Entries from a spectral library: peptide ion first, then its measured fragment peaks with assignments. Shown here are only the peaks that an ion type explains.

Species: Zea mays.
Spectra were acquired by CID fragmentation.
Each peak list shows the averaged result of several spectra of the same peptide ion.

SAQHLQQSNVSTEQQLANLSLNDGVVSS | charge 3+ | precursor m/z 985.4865
292.145 = 57 (y3) / 547.265 = 41 (b10^2) / 590.780 = 24 (b11^2) / 677.300 = 40 (y7) / 696.820 = 25 (b13-H2O^2)
705.823 = 28 (b13^2) / 769.853 = 34 (b14^2) / 772.372 = 24 (y8-H2O) / 790.383 = 31 (y8) / 793.384 = 25 (b7)
833.881 = 60 (b15^2) / 877.416 = 71 (y9) / 890.422 = 81 (b16^2) / 925.941 = 61 (b17^2) / 979.801 = 28 (parent-NH3^3)
982.960 = 31 (b18^2) / 983.467 = 47 (b18^2+i) / 990.497 = 21 (y10) / 1039.502 = 91 (b19^2) / 1083.019 = 32 (b20^2)
1093.523 = 40 (b10) / 1104.538 = 31 (y11) / 1130.556 = 20 (b21-H2O^2) / 1139.559 = 21 (b21^2) / 1175.575 = 22 (y12)
1196.583 = 23 (b22^2) / 1282.604 = 50 (b24^2) / 1323.632 = 26 (b25-NH3^2) / 1332.140 = 100 (b25^2) / 1381.674 = 40 (b26^2)
Estimated probability: 0.99

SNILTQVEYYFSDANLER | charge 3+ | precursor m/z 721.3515
428.245 = 18 (b4) / 529.286 = 12 (b5) / 531.290 = 36 (y4) / 602.319 = 25 (y5) / 639.327 = 14 (b6-H2O)
657.347 = 15 (b6) / 700.305 = 17 (y6-NH3) / 717.341 = 57 (y6) / 804.375 = 89 (y7) / 868.442 = 13 (b8-NH3)
869.433 = 12 (b8-NH3+i) / 885.462 = 14 (b8) / 951.444 = 100 (y8) / 1048.514 = 19 (b9)
Estimated probability: 0.99

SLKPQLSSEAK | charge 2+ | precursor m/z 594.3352
218.146 = 2 (y2) / 339.197 = 2 (internal-PQL) / 426.228 = 2 (internal-PQLS) / 430.224 = 4 (y8^2) / 434.216 = 3 (y4)
494.269 = 18 (y9^2) / 503.239 = 1 (y5-H2O) / 521.249 = 8 (y5) / 550.810 = 2 (y10^2) / 554.324 = 3 (b5)
585.320 = 2 (parent-H2O^2) / 585.819 = 2 (parent-NH3^2) / 616.322 = 1 (y6-H2O) / 634.331 = 11 (y6) / 642.300 = 6 (internal-PQLSSE)
667.403 = 3 (b6) / 745.360 = 4 (y7-NH3) / 754.435 = 1 (b7) / 762.388 = 7 (y7) / 841.428 = 9 (y8-H2O)
859.440 = 100 (y8) / 970.506 = 5 (b9) / 987.534 = 10 (y9) / 1041.552 = 2 (b10)
Estimated probability: 0.99

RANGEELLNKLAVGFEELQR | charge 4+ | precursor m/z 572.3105
242.148 = 7 (internal-LQ) / 286.150 = 20 (y2-NH3) / 303.177 = 35 (y2) / 334.136 = 9 (internal-GFE) / 342.190 = 10 (b3)
385.694 = 9 (b7^2) / 399.208 = 18 (b4) / 402.203 = 7 (y6-H2O^2) / 411.212 = 15 (y6^2) / 416.260 = 54 (y3)
427.265 = 7 (internal-NKLA) / 439.721 = 7 (y7^2) / 500.255 = 10 (a5) / 527.294 = 10 (y4-H2O) / 528.252 = 29 (b5)
545.302 = 100 (y4) / 610.839 = 16 (b11-H2O^2) / 619.844 = 30 (b11^2) / 629.302 = 11 (a6) / 655.363 = 64 (b12^2)
657.293 = 66 (b6) / 674.344 = 94 (y5) / 696.382 = 5 (b13-NH3^2) / 702.383 = 12 (y12^2) / 704.898 = 21 (b13^2)
724.895 = 11 (b14-NH3^2) / 733.406 = 34 (b14^2) / 742.381 = 11 (a7) / 758.925 = 15 (y13^2) / 770.377 = 38 (b7)
806.941 = 17 (b15^2) / 815.463 = 7 (y14^2) / 821.413 = 18 (y6) / 855.466 = 9 (a8) / 871.461 = 8 (b16^2)
878.433 = 43 (y7) / 883.460 = 21 (b8) / 997.505 = 19 (b9) / 1048.542 = 9 (y9)
Estimated probability: 0.99

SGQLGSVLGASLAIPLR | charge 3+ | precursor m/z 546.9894
273.110 = 9 (b3) / 368.224 = 12 (y3-NH3) / 369.173 = 10 (b4-NH3) / 385.248 = 48 (y3) / 386.193 = 6 (b4)
498.332 = 36 (y4) / 530.250 = 18 (b6) / 555.358 = 6 (y11^2) / 569.367 = 100 (y5) / 611.311 = 18 (b7-H2O)
629.318 = 22 (b7) / 682.446 = 35 (y6) / 725.366 = 10 (b8-NH3) / 752.470 = 8 (y7-NH3) / 769.483 = 54 (y7)
781.416 = 6 (b9-H2O) / 799.422 = 11 (b9) / 840.517 = 15 (y8) / 853.427 = 6 (b10-NH3) / 870.460 = 11 (b10)
879.528 = 10 (y9-H2O) / 897.537 = 61 (y9) / 939.464 = 12 (b11-H2O) / 957.476 = 7 (b11) / 958.492 = 4 (b11+i)
1010.625 = 10 (y10)
Estimated probability: 0.99